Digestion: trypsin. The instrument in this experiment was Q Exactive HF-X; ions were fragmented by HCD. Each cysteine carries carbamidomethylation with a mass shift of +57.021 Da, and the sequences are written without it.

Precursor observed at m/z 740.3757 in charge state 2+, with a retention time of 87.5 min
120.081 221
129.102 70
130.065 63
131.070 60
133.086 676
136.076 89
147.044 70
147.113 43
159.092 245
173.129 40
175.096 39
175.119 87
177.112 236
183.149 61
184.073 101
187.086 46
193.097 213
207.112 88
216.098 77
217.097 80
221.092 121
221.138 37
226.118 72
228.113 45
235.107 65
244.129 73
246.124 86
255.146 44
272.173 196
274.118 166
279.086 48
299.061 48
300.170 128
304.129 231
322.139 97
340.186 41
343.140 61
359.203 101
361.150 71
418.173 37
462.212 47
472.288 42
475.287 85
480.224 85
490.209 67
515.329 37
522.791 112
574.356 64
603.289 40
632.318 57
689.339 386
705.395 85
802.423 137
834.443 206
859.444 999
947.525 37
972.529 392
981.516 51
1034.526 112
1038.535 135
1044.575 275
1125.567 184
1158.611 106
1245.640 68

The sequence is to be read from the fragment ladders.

The uncharged mass of the precursor at m/z 740.3757 (2+) is 1478.737 Da.

y ions read from the C-terminal end; the starting point is water plus a proton (19.018):
y1 175.119: +156.101 = R
y2 272.173: +97.054 = P
y3 359.203: +87.030 = S
y4 472.288: +113.085 = L/I
y5 632.318: +160.030 = C(+57.02)
y6 689.339: +57.021 = G
y7 802.423: +113.084 = L/I
y8 859.444: +57.021 = G
y9 972.529: +113.085 = L/I
y10 1158.611: +186.082 = W
y11 1245.640: +87.029 = S
Delta (MH+ - last y): 234.10 = a gap consistent with A + Y, or F + S, or H + P

Start at 1.007 (a proton) and follow the b series from the N-terminus:
b2 235.107: +234.100 = a gap consistent with A + Y, or F + S, or H + P
b3 322.139: +87.032 = S

From these steps alone: [234.100 Da]SWLGLGCLSPR. Mass does not tell L from I, so L stands for either.

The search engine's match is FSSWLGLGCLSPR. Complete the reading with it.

The gap of 234.100 is FS, calculated 234.100.
Whole peptide: calculated 1478.734 Da, measured 1478.737.

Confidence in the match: 0.99
Labelled peaks: 120.08 -> F immonium; 159.09 -> W immonium; 175.12 -> y1; 207.11 -> a2; 217.10 -> b2-18; 235.11 -> b2; 246.12 -> SW-28 internal; 255.15 -> y2-17; 272.17 -> y2; 274.12 -> SW internal; 300.17 -> WL internal; 304.13 -> b3-18; 322.14 -> b3; 343.14 -> SSW-18 internal; 359.20 -> y3; 361.15 -> SSW internal; 418.17 -> GCLS internal; 472.29 -> y4; 490.21 -> b4-18; 603.29 -> b5-18; 632.32 -> y5; 689.34 -> y6; 802.42 -> y7; 859.44 -> y8; 972.53 -> y9; 1158.61 -> y10; 1245.64 -> y11